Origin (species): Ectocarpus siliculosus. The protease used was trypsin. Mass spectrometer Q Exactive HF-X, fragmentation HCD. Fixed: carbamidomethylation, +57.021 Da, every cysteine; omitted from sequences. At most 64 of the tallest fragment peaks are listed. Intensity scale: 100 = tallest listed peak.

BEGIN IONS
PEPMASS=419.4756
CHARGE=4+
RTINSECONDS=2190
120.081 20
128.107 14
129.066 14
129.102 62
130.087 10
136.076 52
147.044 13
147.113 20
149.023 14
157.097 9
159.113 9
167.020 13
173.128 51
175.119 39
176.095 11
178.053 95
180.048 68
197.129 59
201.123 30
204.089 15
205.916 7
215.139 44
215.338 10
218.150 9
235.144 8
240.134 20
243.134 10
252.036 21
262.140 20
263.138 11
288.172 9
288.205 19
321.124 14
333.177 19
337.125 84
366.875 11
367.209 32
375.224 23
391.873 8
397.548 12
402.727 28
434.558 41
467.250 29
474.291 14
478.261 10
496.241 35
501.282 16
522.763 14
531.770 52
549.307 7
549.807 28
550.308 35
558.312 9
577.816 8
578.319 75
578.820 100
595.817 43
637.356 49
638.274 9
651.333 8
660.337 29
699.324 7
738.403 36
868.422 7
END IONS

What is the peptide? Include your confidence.
EIIEKEEASAPFRR
P(correct): 99%
Other contenders: n/a

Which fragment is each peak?
* 175.119 = y(1)
* 288.172 = y(4)++
* 367.209 = y(6)++
* 402.727 = y(7)++
* 467.250 = y(8)++
* 531.770 = y(9)++
* 595.817 = y(10)++
* 397.548 = y(10)+++
* 660.337 = y(11)++
* 478.261 = y(12)+++
* 243.134 = b(2)
* 558.312 = y(4)-NH3
* 522.763 = y(9)-H2O++
* 651.333 = y(11)-H2O++
* 215.139 = a(2)
* 120.081 = imm F

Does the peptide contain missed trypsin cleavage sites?
2 missed, following K5 and R13.